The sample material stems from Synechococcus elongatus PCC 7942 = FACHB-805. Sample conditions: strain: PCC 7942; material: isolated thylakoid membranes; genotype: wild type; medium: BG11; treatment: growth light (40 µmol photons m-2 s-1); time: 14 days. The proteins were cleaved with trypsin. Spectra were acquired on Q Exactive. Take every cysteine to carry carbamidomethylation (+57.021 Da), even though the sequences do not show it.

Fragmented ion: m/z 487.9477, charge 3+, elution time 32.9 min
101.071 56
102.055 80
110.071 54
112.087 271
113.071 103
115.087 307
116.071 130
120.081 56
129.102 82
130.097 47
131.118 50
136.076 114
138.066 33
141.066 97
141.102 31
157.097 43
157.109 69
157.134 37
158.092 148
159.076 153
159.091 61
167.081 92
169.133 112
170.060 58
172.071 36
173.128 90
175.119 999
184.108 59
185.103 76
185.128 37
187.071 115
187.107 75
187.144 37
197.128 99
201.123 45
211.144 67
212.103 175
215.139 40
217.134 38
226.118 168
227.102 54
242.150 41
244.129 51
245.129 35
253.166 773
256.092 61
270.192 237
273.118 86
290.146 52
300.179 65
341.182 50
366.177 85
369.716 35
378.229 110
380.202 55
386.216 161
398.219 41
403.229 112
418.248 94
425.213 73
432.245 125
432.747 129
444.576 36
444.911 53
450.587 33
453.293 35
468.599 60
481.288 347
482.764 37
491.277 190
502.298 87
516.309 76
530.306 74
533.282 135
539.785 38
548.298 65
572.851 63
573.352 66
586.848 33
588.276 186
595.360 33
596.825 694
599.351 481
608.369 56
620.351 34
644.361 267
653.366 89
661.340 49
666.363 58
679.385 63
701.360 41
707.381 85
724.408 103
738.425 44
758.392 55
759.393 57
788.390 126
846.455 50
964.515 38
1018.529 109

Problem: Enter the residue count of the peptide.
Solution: Number of residues: 12.

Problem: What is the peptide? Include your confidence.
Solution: LRPNPERPVIDR (secure)

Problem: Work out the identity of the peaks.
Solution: 102.055 is immonium E, 112.087 is immonium R-NH3, 157.109 is y1-H2O, 158.092 is y1-NH3, 169.133 is int(PV-CO), 175.119 is y1, 184.108 is int(PN-CO), 197.128 is int(PV), 212.103 is int(PN), 227.102 is int(PE), 253.166 is b2-NH3, 270.192 is b2, 273.118 is y2-NH3, 290.146 is y2, 300.179 is y5++, 369.716 is y6-NH3++, 378.229 is y6++, 398.219 is y10+++, 403.229 is y3, 432.245 is b7++, 432.747 is b7++ M+1, 453.293 is a4, 481.288 is b4, 482.764 is y8-NH3++, 491.277 is y8++, 502.298 is y4, 530.306 is b9++, 539.785 is y9-NH3++, 548.298 is y9++, 586.848 is b10++, 596.825 is y10++, 599.351 is y5, 644.361 is b11++, 666.363 is y11-NH3++, 679.385 is a6, 707.381 is b6, 738.425 is y6-NH3, 846.455 is b7-NH3, 964.515 is y8-NH3